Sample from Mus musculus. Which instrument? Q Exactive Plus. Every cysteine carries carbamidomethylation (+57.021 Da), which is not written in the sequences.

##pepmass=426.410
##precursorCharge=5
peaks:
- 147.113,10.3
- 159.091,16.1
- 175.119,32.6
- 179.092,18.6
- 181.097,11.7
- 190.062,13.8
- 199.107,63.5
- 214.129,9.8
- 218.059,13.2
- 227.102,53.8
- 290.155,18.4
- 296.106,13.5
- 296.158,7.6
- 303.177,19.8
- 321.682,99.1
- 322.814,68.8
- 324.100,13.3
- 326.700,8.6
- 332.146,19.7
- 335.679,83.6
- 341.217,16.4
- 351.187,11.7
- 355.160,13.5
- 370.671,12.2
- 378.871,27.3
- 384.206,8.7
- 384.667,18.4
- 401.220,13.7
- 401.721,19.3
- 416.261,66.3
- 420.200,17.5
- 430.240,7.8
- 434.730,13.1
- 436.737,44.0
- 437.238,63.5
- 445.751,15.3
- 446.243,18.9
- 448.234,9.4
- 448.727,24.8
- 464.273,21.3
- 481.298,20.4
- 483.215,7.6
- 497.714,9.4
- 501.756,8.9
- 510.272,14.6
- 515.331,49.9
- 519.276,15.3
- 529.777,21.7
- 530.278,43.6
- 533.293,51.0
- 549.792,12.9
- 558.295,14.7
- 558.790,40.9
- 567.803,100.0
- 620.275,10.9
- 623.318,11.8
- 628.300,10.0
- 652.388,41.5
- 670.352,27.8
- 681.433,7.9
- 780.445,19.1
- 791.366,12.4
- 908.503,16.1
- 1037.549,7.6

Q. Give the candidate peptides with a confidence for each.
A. GRHLS(+79.97)HPEPEQQHVIQR, confident, 99%

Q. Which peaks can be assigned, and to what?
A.
| m/z | ion |
|---|---|
| 175.119 | y1 |
| 303.177 | y2 |
| 416.261 | y3 |
| 515.331 | y4 |
| 652.388 | y5 |
| 326.700 | y5 2+ |
| 780.445 | y6 |
| 908.503 | y7 |
| 1037.549 | y8 |
| 519.276 | y8 2+ |
| 567.803 | y9 2+ |
| 378.871 | y9 3+ |
| 214.129 | b2 |
| 351.187 | b3 |
| 464.273 | b4 |
| 384.667 | b6 2+ |
| 497.714 | b8 2+ |
| 332.146 | b8 3+ |
| 446.243 | y7-NH3 2+ |
| 510.272 | y8-H2O 2+ |
| 623.318 | y10-H2O 2+ |
| 533.293 | b5-H3PO4 |
| 670.352 | b6-H3PO4 |
| 335.679 | b6-H3PO4 2+ |
| 384.206 | b7-H3PO4 2+ |
| 448.727 | b8-H3PO4 2+ |
| 199.107 | int. PE-CO |
| 227.102 | int. PE |
| 341.217 | int. VIQ |
| 355.160 | int. PEQ |
| 483.215 | int. PEQQ |
| 620.275 | int. PEQQH |

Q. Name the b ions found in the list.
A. b2, b3, b4, b6 and b8.

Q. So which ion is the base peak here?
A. m/z 567.803 is assigned as y9 2+, that is, the last 9 residues (PEQQHVIQR), charge 2+.